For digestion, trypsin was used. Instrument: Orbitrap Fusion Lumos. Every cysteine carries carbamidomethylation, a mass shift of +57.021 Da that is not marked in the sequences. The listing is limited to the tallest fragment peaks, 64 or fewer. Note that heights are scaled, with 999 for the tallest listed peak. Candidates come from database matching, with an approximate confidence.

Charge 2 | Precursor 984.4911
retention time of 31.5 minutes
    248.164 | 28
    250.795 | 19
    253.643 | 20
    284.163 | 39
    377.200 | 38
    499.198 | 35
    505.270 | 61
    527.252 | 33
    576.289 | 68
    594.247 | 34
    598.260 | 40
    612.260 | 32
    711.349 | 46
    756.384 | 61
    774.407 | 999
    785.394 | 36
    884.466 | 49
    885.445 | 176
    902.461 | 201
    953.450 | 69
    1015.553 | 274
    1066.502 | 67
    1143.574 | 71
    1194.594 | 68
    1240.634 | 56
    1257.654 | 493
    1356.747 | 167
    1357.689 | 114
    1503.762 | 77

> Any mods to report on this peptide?
Yes, it is modified: oxidation on M5.

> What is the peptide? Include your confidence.
ITSYM(ox)VNQLQPTAQETK
Chance of being right: 0.99
Could also be: nothing close

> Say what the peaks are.
248.164,y2 +TK
377.200,y3 +E
505.270,y4 +Q
774.407,y7 +PTA
902.461,y8 +Q
1015.553,y9 +L
1257.654,y11 +NQ
1356.747,y12 +V
1503.762,y13 +M(ox)
711.349,b6
953.450,b8 +NQ
1194.594,b10 +LQ
756.384,y7-H2O
884.466,y8-H2O
885.445,y8-NH3
1240.634,y11-NH3
284.163,b3-H2O
527.252,PTAQE internal

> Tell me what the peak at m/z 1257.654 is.
m/z 1257.654 represents y11, namely the last 11 residues (NQLQPTAQETK), charge 1+.

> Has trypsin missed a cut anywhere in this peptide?
Zero.